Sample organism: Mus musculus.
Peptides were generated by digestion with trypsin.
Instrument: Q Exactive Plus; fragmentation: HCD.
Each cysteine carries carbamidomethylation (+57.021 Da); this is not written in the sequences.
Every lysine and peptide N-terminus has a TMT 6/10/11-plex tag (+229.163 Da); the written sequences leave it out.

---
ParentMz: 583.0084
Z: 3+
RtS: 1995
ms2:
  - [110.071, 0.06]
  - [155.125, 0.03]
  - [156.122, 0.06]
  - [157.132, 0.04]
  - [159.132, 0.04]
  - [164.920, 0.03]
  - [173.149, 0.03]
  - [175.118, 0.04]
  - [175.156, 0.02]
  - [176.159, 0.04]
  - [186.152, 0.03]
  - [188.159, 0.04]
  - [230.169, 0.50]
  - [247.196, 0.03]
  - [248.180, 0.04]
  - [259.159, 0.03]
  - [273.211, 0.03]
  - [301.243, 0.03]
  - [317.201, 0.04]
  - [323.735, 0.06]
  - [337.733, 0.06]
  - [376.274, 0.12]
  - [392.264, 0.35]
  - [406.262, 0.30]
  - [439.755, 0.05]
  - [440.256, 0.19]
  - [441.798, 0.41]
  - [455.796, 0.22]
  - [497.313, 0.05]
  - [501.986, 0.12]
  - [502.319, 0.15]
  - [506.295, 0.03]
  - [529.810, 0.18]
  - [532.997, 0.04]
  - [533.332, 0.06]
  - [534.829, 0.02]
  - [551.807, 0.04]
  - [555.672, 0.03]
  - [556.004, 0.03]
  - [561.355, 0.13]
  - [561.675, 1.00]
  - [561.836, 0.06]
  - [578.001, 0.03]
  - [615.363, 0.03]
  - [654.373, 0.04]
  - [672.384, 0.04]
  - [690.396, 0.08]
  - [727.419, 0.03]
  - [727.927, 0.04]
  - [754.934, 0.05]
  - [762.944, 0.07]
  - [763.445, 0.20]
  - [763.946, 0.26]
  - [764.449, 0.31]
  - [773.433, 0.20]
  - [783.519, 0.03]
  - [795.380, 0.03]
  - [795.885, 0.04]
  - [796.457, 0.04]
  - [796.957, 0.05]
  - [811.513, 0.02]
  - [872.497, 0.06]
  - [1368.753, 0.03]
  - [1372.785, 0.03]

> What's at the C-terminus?
K (lysine).

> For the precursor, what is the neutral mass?
Neutral mass = 3 × (m/z − 1.00728) = 1746.003 Da.

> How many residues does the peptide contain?
Its length is 9 residues.

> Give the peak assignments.
110.071 is imm(H), 230.169 is intact tag, 317.201 is b1, 337.733 is b2++, 376.274 is y1, 406.262 is b3++, 455.796 is b4++, 561.355 is y3, 561.675 is parent-CH4SO+++, 672.384 is y4-H2O, 690.396 is y4, 773.433 is y5-CH4SO, 783.519 is a3, 811.513 is b3, 872.497 is y6-CH4SO

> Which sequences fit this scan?
SKHVM[+15.9949]EGQK, probability 99%

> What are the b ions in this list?
b1, b2, b3 and b4.

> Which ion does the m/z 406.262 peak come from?
m/z 406.262 is b3++: the first 3 residues (SKH), charge 2+.